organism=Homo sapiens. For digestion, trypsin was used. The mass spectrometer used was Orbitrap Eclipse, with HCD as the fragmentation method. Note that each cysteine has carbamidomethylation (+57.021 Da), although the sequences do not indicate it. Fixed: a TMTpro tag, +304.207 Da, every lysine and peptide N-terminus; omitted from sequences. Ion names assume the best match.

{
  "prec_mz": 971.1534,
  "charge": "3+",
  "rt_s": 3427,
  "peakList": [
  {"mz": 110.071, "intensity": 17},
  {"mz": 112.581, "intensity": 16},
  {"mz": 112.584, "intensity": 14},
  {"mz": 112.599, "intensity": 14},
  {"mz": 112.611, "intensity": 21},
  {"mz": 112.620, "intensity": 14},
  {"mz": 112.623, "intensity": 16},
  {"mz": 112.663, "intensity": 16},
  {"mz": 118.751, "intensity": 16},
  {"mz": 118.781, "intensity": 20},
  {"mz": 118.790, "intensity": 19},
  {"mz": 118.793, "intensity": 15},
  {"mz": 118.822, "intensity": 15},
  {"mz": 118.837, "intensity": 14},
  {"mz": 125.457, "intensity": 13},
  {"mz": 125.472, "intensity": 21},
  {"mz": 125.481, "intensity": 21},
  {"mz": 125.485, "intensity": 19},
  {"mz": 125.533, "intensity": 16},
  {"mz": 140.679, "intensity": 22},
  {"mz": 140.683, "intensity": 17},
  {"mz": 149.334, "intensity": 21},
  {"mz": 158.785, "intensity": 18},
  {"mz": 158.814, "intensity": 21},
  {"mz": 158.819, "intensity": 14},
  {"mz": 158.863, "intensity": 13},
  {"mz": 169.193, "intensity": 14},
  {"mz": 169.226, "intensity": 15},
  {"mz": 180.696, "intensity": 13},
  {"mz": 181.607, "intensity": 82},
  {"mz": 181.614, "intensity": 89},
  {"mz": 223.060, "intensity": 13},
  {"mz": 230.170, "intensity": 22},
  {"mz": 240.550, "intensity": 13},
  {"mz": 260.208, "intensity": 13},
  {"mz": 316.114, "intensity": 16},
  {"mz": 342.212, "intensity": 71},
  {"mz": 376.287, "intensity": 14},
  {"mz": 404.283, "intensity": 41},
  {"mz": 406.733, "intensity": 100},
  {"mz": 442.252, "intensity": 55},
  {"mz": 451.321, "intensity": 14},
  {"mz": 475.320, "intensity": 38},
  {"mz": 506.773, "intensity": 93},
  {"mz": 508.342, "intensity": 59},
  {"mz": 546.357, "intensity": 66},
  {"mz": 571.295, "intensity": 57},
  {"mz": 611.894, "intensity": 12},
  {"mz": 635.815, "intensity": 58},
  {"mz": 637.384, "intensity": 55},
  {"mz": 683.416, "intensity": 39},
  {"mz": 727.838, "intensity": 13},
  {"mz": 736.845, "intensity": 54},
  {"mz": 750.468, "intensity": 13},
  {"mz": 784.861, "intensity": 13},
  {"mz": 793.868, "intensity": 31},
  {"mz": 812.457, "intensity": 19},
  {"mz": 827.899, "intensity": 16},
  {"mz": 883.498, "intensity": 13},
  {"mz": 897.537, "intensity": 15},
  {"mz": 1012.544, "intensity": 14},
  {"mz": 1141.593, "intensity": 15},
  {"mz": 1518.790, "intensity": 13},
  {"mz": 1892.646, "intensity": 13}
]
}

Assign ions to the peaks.
y1 at 451.321, y2 at 508.342, y3 at 637.384, y4 at 750.468, y5 at 897.537, b1 at 404.283, b2 at 475.320, b3 at 546.357, b4 at 683.416, b4 2+ at 342.212, b5 at 812.457, b5 2+ at 406.733, b6 at 883.498, b6 2+ at 442.252, b7 at 1012.544, b7 2+ at 506.773, b8 2+ at 571.295, b9 2+ at 635.815, b11 2+ at 736.845, b12 2+ at 793.868, b11-H2O 2+ at 727.838, b12-H2O 2+ at 784.861, a1 at 376.287, int. AED at 316.114, imm. H at 110.071

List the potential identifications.
1. VAAHEAEEESDNIAEDFLEGK	99%

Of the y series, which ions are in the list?
y1, y2, y3, y4 and y5.

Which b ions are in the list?
b1, b2, b3, b4, b5, b6, b7, b8, b9, b11 and b12.